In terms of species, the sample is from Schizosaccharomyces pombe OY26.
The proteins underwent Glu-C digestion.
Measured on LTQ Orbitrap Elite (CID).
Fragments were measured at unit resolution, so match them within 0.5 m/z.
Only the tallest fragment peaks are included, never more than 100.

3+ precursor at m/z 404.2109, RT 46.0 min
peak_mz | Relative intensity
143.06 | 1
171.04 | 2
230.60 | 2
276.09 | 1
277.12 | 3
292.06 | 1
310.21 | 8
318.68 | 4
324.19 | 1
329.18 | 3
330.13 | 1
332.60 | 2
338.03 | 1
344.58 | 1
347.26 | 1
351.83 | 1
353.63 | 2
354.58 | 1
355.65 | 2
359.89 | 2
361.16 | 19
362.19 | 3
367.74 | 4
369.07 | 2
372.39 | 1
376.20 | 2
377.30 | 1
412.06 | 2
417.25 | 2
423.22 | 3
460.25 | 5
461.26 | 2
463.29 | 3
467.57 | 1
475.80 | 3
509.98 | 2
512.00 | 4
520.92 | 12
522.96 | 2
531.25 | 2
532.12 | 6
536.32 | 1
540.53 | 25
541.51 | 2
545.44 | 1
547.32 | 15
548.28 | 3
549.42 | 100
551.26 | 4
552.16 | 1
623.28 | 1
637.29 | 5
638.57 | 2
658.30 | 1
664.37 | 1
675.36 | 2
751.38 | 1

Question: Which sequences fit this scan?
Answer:
1. IGDHLQSVGRE (99%)

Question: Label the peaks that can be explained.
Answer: b2 at 171.04, y6-H2O(2+) at 329.18, b6(2+) at 332.60, y3 at 361.16, y3 13C at 362.19, b4 at 423.22, y4 at 460.25, y4 13C at 461.26, y8(2+) at 463.29, y9(2+) at 520.92, y10-H2O(2+) at 540.53, y5 at 547.32, y5 13C at 548.28, y10(2+) at 549.42